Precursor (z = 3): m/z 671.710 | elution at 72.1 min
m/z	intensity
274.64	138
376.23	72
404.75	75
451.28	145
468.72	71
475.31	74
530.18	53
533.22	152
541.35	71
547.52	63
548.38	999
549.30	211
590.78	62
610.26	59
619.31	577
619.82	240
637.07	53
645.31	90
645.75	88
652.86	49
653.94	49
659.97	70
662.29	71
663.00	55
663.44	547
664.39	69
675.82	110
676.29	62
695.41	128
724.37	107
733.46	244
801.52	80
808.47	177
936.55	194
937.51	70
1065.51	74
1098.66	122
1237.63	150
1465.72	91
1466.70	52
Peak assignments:
  548.38 y2
  619.31 b9++
  663.44 y3
  733.46 b11++
  549.30 y2 isotope
  936.55 b6
  808.47 b5
  533.22 b7++
  1237.63 b9
  451.28 y1
  274.64 y2++
  695.41 b4
  675.82 b10++
  724.37 b11-H2O++
  1465.72 b11
  645.31 y3-H2O
  404.75 b5++
  475.31 b2
  1065.51 b7
  376.23 b1
  468.72 b6++
  937.51 b6 isotope
  659.97 y9++
  664.39 y3 isotope
  590.78 b8++
  610.26 b9-H2O++
  1466.70 b11 isotope
Assignment: [+304.2071]-AVGYLQEDGIDPK[+304.2071]
Match confidence: 99%
Backbone bonds with an ion: 11 of 12
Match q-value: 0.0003
Stretches of unproven order: G3-Y4

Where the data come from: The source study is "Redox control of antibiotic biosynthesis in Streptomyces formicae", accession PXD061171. The sample originates from Streptomyces formicae. Biomass from SFM agar (5 days, cellophane) lysed in SDS, chloroform/methanol precipitation, trypsin digestion in SDC, TMT16plex labelling, pooled, high-pH reversed-phase fractionation, LC-MS/MS on Orbitrap Eclipse. Experimental condition: material: whole-cell biomass; medium: SFM agar; time: 5 days growth. Proteins were subjected to digestion with trypsin. The instrument in this experiment was Orbitrap Eclipse; ions were fragmented by CID. The fragment scans are low resolution (about ±0.5 m/z).